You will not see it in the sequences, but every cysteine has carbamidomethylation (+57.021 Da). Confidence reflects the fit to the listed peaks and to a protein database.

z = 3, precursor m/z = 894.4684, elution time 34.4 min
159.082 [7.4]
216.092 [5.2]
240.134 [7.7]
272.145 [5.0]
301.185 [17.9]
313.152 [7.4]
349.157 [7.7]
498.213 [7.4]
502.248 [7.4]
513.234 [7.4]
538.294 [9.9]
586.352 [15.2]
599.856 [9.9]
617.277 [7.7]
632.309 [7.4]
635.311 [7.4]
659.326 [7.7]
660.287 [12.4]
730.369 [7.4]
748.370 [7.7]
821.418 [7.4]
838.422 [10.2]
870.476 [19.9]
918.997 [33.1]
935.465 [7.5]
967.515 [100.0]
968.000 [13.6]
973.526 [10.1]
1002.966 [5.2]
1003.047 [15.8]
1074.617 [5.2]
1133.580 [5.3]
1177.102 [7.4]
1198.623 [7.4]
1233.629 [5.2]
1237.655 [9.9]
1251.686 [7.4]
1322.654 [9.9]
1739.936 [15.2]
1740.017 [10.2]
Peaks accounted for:
m/z 586.352: y6
m/z 973.526: y10
m/z 1739.936: y17
m/z 870.476: y17^2
m/z 918.997: y18^2 +P
m/z 967.515: y19^2 +P
m/z 1003.047: y20^2 +A
m/z 1133.580: y22^2 +NF
m/z 1177.102: y23^2 +S
m/z 1233.629: y24^2 +I
m/z 748.370: b8
m/z 513.234: b6-NH3
m/z 659.326: b7-H2O
m/z 660.287: b7-NH3
m/z 240.134: int. PAA
m/z 538.294: int. PPSQK
Putative peptide: SAGISNFAPPPPSQKQTATSQPAAVTK [0.90]
Mass error: +0.5 ppm
Share of listed intensity explained: 58%
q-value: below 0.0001
Observed mass: 2680.383 Da

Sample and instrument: Organism: Cyprinus carpio. The digest was prepared with trypsin. Instrument for these spectra: TripleTOF 5600.